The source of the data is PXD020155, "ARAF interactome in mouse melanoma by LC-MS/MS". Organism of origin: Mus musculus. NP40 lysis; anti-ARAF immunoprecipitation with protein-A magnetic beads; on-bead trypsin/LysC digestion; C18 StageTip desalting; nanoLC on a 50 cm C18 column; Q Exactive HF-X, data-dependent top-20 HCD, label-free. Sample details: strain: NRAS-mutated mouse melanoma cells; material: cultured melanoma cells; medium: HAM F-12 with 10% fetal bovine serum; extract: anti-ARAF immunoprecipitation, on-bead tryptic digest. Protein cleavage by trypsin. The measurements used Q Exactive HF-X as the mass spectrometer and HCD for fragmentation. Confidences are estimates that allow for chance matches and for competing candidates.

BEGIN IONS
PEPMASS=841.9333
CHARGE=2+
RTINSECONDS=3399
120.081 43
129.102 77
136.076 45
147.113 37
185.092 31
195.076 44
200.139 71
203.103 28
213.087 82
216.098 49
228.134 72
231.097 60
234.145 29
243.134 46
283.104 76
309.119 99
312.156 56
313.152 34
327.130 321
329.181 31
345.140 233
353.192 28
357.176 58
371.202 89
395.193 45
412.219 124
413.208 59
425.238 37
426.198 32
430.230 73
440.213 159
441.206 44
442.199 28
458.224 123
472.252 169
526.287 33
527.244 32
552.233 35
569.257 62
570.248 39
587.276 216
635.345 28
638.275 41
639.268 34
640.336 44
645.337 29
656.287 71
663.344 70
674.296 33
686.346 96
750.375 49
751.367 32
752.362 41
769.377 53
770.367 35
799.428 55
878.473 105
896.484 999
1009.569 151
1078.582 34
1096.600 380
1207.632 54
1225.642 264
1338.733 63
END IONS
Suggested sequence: ETNLESLPLVDTHSK
Probability: 0.99
PTMs: none
Calculated monoisotopic mass: 1681.8523 Da
Error: -0.1 ppm
Backbone bonds with an ion: 11 of 14
Neutral mass: 1681.852 Da
Residues the ladder does not order: E1-T2, E5-S6, V10-D11
Fragment ions: {"y(8)": 896.484, "b(3)-H2O": 327.130, "y(11)": 1225.642, "b(3)": 345.140, "y(4)": 472.252, "b(4)-H2O": 440.213, "y(9)": 1009.569, "b(4)": 458.224, "y(8)-H2O": 878.473, "y(6)": 686.346, "y(3)": 371.202, "b(2)-H2O": 213.087, "y(1)-H2O": 129.102, "a(4)": 430.230, "internal-NL": 228.134, "internal-NL-CO": 200.139, "b(6)-H2O": 656.287, "internal-PLVDTH": 663.344, "y(12)": 1338.733, "b(5)-H2O": 569.257, "b(2)": 231.097, "internal-NLE": 357.176, "y(7)": 799.428, "y(11)-H2O": 1207.632, "b(7)-H2O": 769.377, "internal-TN": 216.098, "internal-LE": 243.134, "y(1)": 147.113, "internal-PLVD": 425.238, "b(10)-H2O": 1078.582, "internal-PLVDT": 526.287, "b(6)": 674.296, "internal-TNL": 329.181, "y(2)": 234.145, "a(2)": 203.103, "y(3)-H2O": 353.192}